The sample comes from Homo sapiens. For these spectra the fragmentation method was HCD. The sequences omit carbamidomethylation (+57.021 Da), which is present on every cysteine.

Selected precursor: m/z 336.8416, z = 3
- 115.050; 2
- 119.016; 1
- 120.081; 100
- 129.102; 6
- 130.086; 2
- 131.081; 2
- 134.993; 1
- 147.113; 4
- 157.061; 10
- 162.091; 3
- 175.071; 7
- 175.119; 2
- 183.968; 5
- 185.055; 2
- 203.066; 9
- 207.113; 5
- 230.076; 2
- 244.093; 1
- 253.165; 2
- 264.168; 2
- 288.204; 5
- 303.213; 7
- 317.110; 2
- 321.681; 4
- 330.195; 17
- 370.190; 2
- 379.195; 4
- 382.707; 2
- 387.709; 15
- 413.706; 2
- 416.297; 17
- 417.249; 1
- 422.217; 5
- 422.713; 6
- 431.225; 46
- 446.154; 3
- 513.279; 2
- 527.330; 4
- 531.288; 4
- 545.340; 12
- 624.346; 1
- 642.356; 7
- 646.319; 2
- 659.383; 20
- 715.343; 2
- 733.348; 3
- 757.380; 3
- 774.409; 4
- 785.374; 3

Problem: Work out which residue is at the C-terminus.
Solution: Lysine, i.e. K.

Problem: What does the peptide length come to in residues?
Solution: A total of 8 residues.

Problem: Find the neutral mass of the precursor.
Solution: Taking the proton mass 1.00728 off the m/z and then multiplying by 3 gives 1007.503 Da.

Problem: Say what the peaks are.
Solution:
- y1 +K, 147.113
- y2 +R, 303.213
- y3 +I, 416.297
- y4 +E, 545.340
- y5 +N, 659.383
- y5(2+), 330.195
- y6 +D, 774.409
- y6(2+), 387.709
- y7(2+) +S, 431.225
- y1-H2O, 129.102
- y1-NH3, 130.086
- y4-H2O, 527.330
- y4-H2O(2+), 264.168
- y5-NH3, 642.356
- y5-NH3(2+), 321.681
- y6-NH3, 757.380
- y6-NH3(2+), 379.195
- y7-H2O(2+), 422.217
- y7-NH3(2+), 422.713
- a2, 207.113
- internal SD-CO, 175.071
- internal SD-H2O, 185.055
- internal SD, 203.066
- internal DN, 230.076
- internal NE, 244.093
- internal SDN, 317.110
- internal SDNE, 446.154
- internal NEIR, 513.279
- Imm-F, 120.081

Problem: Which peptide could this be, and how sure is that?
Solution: FSDNEIRK
Certainty: 0.99

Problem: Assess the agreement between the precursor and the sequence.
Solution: The deviation from the calculated m/z of 336.8418 is -0.6 ppm.

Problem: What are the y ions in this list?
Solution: y1, y2, y3, y4, y5, y6 and y7.

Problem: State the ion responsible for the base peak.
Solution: It is Imm-F at m/z 120.081: the immonium ion of phenylalanine.